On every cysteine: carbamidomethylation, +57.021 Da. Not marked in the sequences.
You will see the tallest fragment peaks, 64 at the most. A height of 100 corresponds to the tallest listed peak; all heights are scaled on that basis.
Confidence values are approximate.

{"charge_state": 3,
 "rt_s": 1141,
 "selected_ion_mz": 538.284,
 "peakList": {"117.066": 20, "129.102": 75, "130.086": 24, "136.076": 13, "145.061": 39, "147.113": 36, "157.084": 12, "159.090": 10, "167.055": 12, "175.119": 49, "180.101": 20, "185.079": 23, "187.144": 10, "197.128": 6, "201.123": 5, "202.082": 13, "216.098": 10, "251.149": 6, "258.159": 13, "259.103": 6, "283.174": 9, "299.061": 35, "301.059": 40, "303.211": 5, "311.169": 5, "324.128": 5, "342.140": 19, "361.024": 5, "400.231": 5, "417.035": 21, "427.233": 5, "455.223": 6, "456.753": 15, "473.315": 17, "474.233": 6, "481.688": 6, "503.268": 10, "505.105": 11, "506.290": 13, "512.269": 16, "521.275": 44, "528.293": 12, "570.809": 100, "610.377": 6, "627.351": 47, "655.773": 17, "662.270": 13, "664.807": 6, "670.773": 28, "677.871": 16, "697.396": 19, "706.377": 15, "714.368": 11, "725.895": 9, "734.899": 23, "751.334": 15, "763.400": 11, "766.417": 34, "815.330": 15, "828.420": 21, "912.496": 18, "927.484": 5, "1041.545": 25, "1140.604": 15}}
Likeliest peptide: SGGGTIVENTSHGIKR - 0.99
Chemical formula: C66H113N23O24
Theoretical neutral mass: 1611.8329 Da
Backbone bonds with an ion: 12 of 15
Taxon: Nasonia vitripennis
Assigned peaks:
* 117.066 = a2
* 145.061 = b2
* 175.119 = y1
* 202.082 = b3
* 216.098 = internal NT
* 259.103 = b4
* 303.211 = y2
* 342.140 = b5-H2O
* 455.223 = b6-H2O
* 456.753 = y8 2+
* 473.315 = y4
* 512.269 = y9-H2O 2+
* 521.275 = y9 2+
* 570.809 = y10 2+
* 610.377 = y5
* 627.351 = y11 2+
* 677.871 = y12 2+
* 706.377 = y13 2+
* 725.895 = y14-H2O 2+
* 734.899 = y14 2+
* 763.400 = y15 2+
* 912.496 = y8
* 1041.545 = y9
* 1140.604 = y10

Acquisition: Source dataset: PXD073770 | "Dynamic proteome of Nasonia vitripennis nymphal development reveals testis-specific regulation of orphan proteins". The sample under study is from Nasonia vitripennis. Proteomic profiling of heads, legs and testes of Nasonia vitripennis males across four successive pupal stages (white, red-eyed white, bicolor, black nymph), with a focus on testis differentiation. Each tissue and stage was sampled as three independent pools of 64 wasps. Protease used: trypsin. The data come from Q Exactive HF.